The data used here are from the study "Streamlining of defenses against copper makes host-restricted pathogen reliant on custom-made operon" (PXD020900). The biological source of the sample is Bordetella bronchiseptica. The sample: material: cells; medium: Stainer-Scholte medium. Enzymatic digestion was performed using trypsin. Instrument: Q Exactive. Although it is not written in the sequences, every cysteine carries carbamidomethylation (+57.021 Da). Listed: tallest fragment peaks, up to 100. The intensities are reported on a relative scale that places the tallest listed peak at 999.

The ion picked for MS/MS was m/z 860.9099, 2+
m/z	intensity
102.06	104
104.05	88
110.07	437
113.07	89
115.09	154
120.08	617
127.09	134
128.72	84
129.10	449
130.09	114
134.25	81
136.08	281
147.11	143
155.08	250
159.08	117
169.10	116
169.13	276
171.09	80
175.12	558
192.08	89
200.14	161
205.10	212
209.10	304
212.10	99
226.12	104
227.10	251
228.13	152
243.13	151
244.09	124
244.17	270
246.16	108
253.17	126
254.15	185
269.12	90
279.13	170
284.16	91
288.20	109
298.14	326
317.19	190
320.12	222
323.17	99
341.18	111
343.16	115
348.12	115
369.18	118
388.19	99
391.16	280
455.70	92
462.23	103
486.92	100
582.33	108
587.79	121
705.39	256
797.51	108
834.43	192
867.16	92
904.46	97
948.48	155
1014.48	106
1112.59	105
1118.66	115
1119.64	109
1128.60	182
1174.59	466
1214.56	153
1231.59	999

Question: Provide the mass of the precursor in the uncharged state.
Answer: 1719.805 Da = 2 × (m/z − 1.00728).

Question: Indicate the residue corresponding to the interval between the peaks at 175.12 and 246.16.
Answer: Observed difference: 71.04. Matching residue: alanine (A). Residue mass: 71.04.

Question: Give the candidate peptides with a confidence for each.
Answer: ADFGVGPENESTTVAAR, probability 0.99

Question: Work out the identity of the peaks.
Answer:
175.12,y1
246.16,y2
317.19,y3
705.39,y7
834.43,y8
948.48,y9
1174.59,y11
587.79,y11²⁺
1231.59,y12
391.16,b4
1214.56,y12-NH3
159.08,a2
254.15,internal-VGP
320.12,internal-DFG
102.06,imm(E)
120.08,imm(F)

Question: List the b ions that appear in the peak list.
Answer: b4.